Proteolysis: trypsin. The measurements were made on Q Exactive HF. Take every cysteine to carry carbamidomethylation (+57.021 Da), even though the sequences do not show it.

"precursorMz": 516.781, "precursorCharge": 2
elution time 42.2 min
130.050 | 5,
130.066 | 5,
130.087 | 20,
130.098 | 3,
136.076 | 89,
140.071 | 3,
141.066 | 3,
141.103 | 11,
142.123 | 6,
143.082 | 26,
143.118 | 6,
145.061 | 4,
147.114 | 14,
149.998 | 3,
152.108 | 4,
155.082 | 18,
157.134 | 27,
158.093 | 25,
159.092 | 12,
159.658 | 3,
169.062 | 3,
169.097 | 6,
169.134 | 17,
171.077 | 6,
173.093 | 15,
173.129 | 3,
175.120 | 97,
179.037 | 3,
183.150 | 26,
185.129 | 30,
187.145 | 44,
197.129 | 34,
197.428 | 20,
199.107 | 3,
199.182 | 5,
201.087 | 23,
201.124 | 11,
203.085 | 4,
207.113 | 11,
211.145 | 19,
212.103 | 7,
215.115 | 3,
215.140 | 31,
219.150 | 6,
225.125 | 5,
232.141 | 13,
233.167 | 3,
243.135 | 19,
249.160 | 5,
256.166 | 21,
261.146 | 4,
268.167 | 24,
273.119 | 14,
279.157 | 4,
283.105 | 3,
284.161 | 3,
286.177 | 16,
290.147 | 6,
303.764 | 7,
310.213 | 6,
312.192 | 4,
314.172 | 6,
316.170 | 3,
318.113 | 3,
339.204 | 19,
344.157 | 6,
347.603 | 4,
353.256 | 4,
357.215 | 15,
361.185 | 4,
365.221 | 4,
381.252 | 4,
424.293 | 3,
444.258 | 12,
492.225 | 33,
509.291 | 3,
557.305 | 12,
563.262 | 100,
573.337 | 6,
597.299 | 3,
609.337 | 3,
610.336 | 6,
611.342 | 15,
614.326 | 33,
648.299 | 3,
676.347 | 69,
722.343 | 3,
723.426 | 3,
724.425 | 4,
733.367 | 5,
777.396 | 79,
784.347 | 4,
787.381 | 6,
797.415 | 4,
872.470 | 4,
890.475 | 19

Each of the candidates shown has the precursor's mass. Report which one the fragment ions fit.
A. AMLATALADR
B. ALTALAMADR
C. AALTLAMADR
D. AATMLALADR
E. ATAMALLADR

AALTLAMADR, listed as C. Matching b and y ions: 5 for A, 9 for B, 11 for C, 5 for D and 4 for E.

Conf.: secure
Peak assignments: 143.082 is b(2), 158.093 is y(1)-NH3, 175.120 is y(1), 256.166 is b(3), 268.167 is internal-ALT-H2O, 273.119 is y(2)-NH3, 286.177 is internal-ALT, 290.147 is y(2), 316.170 is internal-LAM, 318.113 is internal-MAD, 339.204 is b(4)-H2O, 344.157 is y(3)-NH3, 357.215 is b(4), 361.185 is y(3), 492.225 is y(4), 563.262 is y(5), 676.347 is y(6), 777.396 is y(7), 872.470 is y(8)-H2O, 890.475 is y(8)